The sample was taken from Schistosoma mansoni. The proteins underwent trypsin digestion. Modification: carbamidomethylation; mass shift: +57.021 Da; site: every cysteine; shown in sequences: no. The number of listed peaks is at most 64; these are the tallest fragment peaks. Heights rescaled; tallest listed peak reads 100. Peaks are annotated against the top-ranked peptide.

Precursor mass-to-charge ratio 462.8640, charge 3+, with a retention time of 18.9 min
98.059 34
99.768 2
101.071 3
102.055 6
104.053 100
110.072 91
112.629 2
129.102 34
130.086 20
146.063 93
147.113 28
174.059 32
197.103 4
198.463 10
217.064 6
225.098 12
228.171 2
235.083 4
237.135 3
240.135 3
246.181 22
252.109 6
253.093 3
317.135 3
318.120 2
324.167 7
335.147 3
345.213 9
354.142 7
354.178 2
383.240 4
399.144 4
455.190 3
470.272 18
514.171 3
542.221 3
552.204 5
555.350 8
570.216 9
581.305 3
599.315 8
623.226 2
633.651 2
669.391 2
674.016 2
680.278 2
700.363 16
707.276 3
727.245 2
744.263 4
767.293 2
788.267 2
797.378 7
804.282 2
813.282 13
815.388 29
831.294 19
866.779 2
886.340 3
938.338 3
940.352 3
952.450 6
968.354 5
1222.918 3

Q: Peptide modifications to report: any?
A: Affirmative: acetylation on the N-terminus and oxidation on M2.

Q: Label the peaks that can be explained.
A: y1 +K (147.113), y2 +V (246.181), y3 +H (383.240), y4 +S (470.272), y5 +E (599.315), y6 +T (700.363), y7 +D (815.388), y8 +H (952.450), b1 +(ac)-M (174.059), b6 (788.267), y1-H2O (129.102), y1-NH3 (130.086), y2-H2O (228.171), y5-H2O (581.305), y7-H2O (797.378), b5-CH4SO (623.226), b8-CH4SO (940.352), a1 (146.063), int SH-CO (197.103), int SH (225.098), int HV (237.135), int NH (252.109), int HD (253.093), int SHV (324.167), int HDT (354.142), int M(ox)NH (399.144), int TESH (455.190), int M(ox)NHD (514.171), E immonium (102.055), M immonium (104.053), H immonium (110.072)

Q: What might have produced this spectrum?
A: (ac)-MM(ox)NHDTESHVK
Conf.: 90%
Lower-ranked matches: (ac)-M(ox)MNHDTESHVK, probability 10%

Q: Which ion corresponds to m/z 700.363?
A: At m/z 700.363: y6, corresponding to the last 6 residues (TESHVK), charge 1+.